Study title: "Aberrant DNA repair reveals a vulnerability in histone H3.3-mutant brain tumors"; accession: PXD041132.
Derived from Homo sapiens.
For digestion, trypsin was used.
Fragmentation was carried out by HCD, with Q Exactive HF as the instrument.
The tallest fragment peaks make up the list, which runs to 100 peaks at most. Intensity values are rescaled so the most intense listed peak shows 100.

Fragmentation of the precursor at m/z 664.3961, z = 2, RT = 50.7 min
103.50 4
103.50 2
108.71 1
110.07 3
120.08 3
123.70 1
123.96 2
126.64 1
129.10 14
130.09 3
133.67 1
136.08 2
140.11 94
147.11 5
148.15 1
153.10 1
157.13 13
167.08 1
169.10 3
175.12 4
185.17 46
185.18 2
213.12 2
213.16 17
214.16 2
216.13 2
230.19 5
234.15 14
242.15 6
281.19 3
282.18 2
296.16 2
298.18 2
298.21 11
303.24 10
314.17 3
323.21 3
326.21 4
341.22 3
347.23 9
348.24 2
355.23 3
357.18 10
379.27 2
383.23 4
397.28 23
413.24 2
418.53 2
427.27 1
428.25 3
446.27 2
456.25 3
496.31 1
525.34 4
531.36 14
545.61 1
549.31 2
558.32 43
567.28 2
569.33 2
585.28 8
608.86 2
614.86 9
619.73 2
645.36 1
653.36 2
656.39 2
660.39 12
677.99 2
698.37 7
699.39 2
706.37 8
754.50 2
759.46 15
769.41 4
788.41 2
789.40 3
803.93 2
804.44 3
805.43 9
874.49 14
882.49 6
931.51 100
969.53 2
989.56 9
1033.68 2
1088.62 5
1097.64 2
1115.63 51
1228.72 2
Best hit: VLK(+56.03)GDVEK(+56.03)LSK
Confidence: probable, 90%
Mods: propionylation on K3 and propionylation on K8
Molecular formula: C60H106N14O19
Monoisotopic mass: 1326.7759 Da
Error: +1.3 ppm
Share of listed intensity explained: 61%
Backbone bonds with an ion: 10 of 10
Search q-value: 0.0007
From protein: Actin-related protein 2 (ACTR2, P61160)
Protein positions: 329-339
Species: Homo sapiens
Residues whose order the peaks leave open: none
Interpreted peaks: 931.51 -> y8; 1115.63 -> y9; 185.17 -> a2; 558.32 -> y9^2+; 397.28 -> b3; 213.16 -> b2; 759.46 -> y6; 129.10 -> y1-H2O; 874.49 -> y7; 234.15 -> y2; 531.36 -> y4; 660.39 -> y5; 298.21 -> internal LK(+56.03); 357.18 -> internal K(+56.03)GD; 347.23 -> y3; 614.86 -> y10^2+; 242.15 -> internal K(+56.03)G; 147.11 -> y1; 130.09 -> y1-NH3; 314.17 -> internal EK(+56.03); 456.25 -> internal K(+56.03)GDV; 296.16 -> internal EK(+56.03)-H2O; 413.24 -> internal VEK(+56.03); 569.33 -> b5; 1228.72 -> y10; 549.31 -> y9-H2O^2+; 214.16 -> internal K(+56.03)G-CO; 379.27 -> b3-H2O; 216.13 -> y2-H2O